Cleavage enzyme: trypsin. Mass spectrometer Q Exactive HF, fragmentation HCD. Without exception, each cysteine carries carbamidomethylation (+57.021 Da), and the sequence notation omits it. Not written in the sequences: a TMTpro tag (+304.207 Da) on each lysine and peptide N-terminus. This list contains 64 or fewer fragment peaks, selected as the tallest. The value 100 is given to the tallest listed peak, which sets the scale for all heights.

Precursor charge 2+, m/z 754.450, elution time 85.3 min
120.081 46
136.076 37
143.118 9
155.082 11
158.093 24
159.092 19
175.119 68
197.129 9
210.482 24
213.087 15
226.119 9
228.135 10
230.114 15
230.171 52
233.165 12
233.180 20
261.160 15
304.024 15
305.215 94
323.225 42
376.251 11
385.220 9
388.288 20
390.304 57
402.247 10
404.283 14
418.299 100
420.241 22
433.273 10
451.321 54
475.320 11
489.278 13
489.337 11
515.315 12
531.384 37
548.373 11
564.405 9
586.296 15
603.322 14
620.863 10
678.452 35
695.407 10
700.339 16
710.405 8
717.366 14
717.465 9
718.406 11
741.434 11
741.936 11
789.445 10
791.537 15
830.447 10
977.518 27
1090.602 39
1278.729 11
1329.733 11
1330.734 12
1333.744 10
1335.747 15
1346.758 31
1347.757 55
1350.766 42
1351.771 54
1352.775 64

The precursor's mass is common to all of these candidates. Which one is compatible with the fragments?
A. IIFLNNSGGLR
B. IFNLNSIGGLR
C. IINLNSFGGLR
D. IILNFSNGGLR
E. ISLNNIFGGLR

A, i.e. IIFLNNSGGLR. Totals of matched b and y ions: 12 for A, 4 for B, 6 for C, 7 for D and 4 for E.

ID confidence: 99%
Peak identities: 418.30 (b(1)) | 305.22 (tag ion) | 175.12 (y(1)) | 390.30 (a(1)) | 120.08 (F immonium) | 1090.60 (y(10)) | 531.38 (b(2)) | 678.45 (b(3)) | 977.52 (y(9)) | 158.09 (y(1)-NH3) | 700.34 (y(7)-NH3) | 586.30 (y(6)-NH3) | 791.54 (b(4)) | 603.32 (y(6)) | 717.37 (y(7)) | 489.28 (y(5)) | 402.25 (y(4)) | 830.45 (y(8)) | 228.14 (internal-GGL) | 385.22 (y(4)-NH3)